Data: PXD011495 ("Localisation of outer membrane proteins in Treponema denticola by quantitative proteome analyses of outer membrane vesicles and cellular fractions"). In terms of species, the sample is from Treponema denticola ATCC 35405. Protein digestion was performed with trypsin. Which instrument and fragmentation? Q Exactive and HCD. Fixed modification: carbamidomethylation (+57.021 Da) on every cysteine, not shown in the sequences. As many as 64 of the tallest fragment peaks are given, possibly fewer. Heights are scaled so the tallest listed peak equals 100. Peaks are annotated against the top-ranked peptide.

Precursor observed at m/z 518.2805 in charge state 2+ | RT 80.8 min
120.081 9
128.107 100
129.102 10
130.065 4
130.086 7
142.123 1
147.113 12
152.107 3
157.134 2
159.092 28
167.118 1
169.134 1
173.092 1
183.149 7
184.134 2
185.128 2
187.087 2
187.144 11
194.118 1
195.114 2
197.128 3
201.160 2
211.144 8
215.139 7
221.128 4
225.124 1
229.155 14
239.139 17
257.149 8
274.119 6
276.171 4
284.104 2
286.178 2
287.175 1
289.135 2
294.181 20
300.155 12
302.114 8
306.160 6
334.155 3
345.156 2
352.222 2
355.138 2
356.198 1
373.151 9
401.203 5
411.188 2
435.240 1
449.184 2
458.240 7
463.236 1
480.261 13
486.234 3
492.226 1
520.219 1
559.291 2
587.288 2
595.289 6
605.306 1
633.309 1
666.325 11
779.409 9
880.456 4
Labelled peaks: y1 at 147.113, y2 at 294.181, y3 at 480.261, y4 at 595.289, y5 at 666.325, y6 at 779.409, y7 at 880.456, b2 at 257.149, y1-H2O at 129.102, y1-NH3 at 130.086, y2-H2O at 276.171, y3-NH3 at 463.236, b2-H2O at 239.139, b3-H2O at 352.222, a1 at 128.107, a2 at 229.155, int(LA-CO) at 157.134, int(LA) at 185.128, int(TL-CO) at 187.144, int(TL-H2O) at 197.128, int(TL) at 215.139, int(DW-CO) at 274.119, int(TLA) at 286.178, int(LAD) at 300.155, int(DW) at 302.114, int(WF-CO) at 306.160, int(WF) at 334.155, int(ADW) at 373.151, int(TLAD) at 401.203, int(DWF) at 449.184, int(LADW) at 486.234, int(ADWF) at 520.219, imm F at 120.081, imm W at 159.092
Candidates, best first:
1. (ac)-LTLADWFK (0.90)
PTMs: acetylation on the N-terminus
Bond coverage: 7 of 7
Species: Treponema denticola
Order not fixed by the main ion series: none